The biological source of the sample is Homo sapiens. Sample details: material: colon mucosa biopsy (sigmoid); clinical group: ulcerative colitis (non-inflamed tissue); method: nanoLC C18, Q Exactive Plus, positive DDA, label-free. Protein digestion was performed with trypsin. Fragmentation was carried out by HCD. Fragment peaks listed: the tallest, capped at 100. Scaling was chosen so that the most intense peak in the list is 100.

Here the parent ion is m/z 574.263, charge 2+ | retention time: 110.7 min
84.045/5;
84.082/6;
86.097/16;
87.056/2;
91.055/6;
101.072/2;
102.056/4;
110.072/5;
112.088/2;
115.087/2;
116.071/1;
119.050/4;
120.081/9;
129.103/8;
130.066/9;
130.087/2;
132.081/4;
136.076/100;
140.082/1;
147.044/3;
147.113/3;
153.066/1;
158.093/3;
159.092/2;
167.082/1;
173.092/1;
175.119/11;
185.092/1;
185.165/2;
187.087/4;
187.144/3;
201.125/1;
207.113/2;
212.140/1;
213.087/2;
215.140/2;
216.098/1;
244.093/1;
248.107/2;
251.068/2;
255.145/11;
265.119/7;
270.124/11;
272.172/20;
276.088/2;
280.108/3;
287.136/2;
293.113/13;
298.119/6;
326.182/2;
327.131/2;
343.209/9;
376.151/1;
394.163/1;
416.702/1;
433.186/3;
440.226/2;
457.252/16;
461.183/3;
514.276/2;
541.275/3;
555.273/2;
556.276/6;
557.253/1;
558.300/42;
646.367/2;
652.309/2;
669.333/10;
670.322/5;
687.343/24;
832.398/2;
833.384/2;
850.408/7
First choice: [-17.0265]-QWYETNAPR (prob. 0.99)
Chemical formula: C52H70N14O16
Theoretical neutral mass: 1146.5094 Da
Explained intensity: 73%
From protein: Keratin, type I cytoskeletal 20 (KRT20, P35900)
Protein positions: 104-112
Taxon: Homo sapiens
Measured neutral mass: 1146.511 Da
Annotation: y1 175.119, y2 272.172, y3 343.209, y4 457.252, y5 558.300, y6 687.343, y7 850.408, b2 298.119, b3 461.183, y1-NH3 158.093, y2-NH3 255.145, y3-NH3 326.182, y4-NH3 440.226, y5-NH3 541.275, y6-H2O 669.333, y6-NH3 670.322, y7-H2O 832.398, y7-NH3 833.384, y7-H2O^2 416.702, b2-H2O 280.108, a1 84.045, a2 270.124, a3 433.186, TN internal 216.098, YE-CO internal 265.119, TNA internal 287.136, YE internal 293.113, YET-H2O internal 376.151, YET internal 394.163, Imm-N 87.056, Imm-Q 101.072, Imm-E 102.056, Imm-R-NH3 112.088, Imm-Y 136.076, Imm-W 159.092